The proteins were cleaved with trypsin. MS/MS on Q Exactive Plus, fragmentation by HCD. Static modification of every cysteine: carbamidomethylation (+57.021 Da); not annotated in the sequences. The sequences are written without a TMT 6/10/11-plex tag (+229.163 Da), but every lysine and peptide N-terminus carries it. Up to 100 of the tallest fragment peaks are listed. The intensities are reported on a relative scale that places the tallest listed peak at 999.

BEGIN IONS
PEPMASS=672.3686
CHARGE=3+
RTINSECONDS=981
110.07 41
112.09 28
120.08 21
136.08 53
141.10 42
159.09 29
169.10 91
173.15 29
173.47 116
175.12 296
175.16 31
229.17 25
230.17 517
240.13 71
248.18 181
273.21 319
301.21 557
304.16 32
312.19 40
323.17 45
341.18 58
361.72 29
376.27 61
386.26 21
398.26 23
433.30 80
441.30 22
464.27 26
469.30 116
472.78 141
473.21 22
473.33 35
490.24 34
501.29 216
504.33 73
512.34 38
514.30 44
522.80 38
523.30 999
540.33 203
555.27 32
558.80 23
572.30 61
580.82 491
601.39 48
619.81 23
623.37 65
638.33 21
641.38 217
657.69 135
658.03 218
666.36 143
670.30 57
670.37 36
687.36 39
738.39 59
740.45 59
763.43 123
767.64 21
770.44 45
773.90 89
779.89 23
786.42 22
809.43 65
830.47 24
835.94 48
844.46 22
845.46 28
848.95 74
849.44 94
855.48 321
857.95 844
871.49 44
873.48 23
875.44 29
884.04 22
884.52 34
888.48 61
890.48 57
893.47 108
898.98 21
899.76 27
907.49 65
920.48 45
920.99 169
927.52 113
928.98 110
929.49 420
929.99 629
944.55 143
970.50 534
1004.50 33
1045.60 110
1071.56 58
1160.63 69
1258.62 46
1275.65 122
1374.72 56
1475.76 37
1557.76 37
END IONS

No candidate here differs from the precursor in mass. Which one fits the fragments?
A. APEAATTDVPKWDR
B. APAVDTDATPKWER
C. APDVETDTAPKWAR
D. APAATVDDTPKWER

APAATVDDTPKWER, labeled D.

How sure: near certain, 99%
Explained peaks: imm R-NH3 = 112.09; internal PA-CO = 141.10; imm W = 159.09; internal PA = 169.10; y1 = 175.12; intact tag = 230.17; internal PAA = 240.13; a1 = 273.21; b1 = 301.21; y2 = 304.16; internal PAAT = 341.18; b2 = 398.26; a3 = 441.30; y5-NH3^2 = 464.27; b3 = 469.30; y5^2 = 472.78; y3-NH3 = 473.21; y3 = 490.24; a4 = 512.34; y6-H2O^2 = 514.30; y6^2 = 523.30; b4 = 540.33; internal PAATVD = 555.27; y7-NH3^2 = 572.30; y7^2 = 580.82; b5-H2O = 623.37; y8^2 = 638.33; b5 = 641.38; parent-H2O^3 = 666.36; y10^2 = 738.39; b6 = 740.45; b11^2 = 763.43; internal PKWE = 770.44; y11^2 = 773.90; y12^2 = 809.43; y4-NH3 = 830.47; y13-H2O^2 = 848.95; y13-NH3^2 = 849.44; b7 = 855.48; y13^2 = 857.95; b13^2 = 920.99; y5-NH3 = 927.52; y5 = 944.55; b8 = 970.50; y6 = 1045.60; b9 = 1071.56; y7 = 1160.63; y8-NH3 = 1258.62; y8 = 1275.65; y9 = 1374.72; y10 = 1475.76